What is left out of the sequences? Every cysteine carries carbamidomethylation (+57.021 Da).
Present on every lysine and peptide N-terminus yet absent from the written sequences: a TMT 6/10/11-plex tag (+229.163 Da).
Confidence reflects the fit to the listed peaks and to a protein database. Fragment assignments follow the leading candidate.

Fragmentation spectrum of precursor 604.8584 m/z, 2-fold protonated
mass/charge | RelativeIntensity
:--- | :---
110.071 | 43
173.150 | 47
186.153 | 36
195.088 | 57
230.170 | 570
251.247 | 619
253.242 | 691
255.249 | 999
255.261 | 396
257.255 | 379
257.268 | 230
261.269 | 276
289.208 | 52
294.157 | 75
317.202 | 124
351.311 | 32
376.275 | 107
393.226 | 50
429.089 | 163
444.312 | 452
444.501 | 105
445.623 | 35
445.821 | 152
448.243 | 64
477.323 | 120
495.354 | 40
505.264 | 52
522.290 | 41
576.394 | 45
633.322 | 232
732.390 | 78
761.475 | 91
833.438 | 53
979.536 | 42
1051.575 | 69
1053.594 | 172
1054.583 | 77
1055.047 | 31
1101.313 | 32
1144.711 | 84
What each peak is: whole tag 230.170 | b4 633.322 | b1 317.202 | y2 477.323 | y1 376.275 | y5 761.475 | b5 732.390 | b2 448.243 | b6 833.438 | b3 505.264 | a1 289.208 | y3 576.394
Likeliest peptide: SMGQVTK [90%]
PTMs: only the fixed ones | Theoretical neutral mass: 1207.7000 Da | Bonds covered: 6 of 6 | Source protein: Charged multivesicular body protein 1A (A0A3Q2DEY5) | Position in protein: 88-94 | Organism: Cyprinodon variegatus

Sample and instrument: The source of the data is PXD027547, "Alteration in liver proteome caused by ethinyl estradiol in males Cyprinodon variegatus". The sample analysed here came from Cyprinodon variegatus. Conditions of this sample: run type: fraction series; material: liver; sex: male; TMT mix: 5 ethinyl estradiol 100 ng/L pools and 5 solvent control (DMSO) pools; time: 7 days exposure. Peptides were generated by digestion with trypsin. Data acquired on LTQ Orbitrap Elite.